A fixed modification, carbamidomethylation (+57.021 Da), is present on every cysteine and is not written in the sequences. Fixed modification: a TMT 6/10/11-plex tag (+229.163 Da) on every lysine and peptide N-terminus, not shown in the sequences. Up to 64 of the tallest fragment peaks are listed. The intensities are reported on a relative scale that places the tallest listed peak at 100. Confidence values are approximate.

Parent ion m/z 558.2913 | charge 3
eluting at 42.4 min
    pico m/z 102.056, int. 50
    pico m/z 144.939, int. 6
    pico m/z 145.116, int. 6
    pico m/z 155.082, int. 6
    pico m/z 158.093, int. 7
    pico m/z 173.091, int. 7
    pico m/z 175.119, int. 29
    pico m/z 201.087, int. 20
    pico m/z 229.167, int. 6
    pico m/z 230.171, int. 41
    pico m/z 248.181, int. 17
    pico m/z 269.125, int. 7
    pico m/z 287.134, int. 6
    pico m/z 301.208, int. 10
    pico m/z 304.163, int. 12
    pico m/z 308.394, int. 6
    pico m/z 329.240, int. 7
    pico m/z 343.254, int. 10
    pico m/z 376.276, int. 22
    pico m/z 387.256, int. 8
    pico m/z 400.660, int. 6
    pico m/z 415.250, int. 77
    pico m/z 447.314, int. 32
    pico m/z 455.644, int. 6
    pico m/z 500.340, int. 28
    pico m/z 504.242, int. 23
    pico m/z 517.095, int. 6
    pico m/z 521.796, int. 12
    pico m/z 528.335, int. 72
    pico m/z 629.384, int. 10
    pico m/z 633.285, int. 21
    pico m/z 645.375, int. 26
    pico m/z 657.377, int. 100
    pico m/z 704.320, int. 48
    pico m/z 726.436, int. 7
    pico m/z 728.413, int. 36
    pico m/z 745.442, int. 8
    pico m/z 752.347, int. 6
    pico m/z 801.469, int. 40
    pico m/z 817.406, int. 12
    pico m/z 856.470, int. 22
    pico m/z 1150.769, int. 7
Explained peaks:
ion	m/z
y1 +R	175.119
y2 +E	304.163
y4 +AE	504.242
y5 +E	633.285
y6 +A	704.320
y7 +I	817.406
b1 +A	301.208
b2 +N	415.250
b3 +L	528.335
b4 +E	657.377
b5 +A	728.413
b6 +Q	856.470
y1-NH3	158.093
y2-NH3	287.134
a2	387.256
a3	500.340
a4	629.384
internal EA-CO	173.091
internal EA	201.087
imm E	102.056
cleaved tag	230.171
First choice: ANLEAQIAEAEER
Match confidence: 0.99
Theoretical neutral mass: 1671.8631 Da
Mass error: -6.6 ppm
Bonds covered: 11 of 12
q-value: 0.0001

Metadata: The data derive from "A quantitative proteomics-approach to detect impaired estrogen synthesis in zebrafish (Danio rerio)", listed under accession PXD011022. In terms of species, the sample is from Danio rerio. Conditions of this sample: material: liver; time: 21 days exposure. The protein sample was treated with trypsin for digestion. Instrument of acquisition: Q Exactive.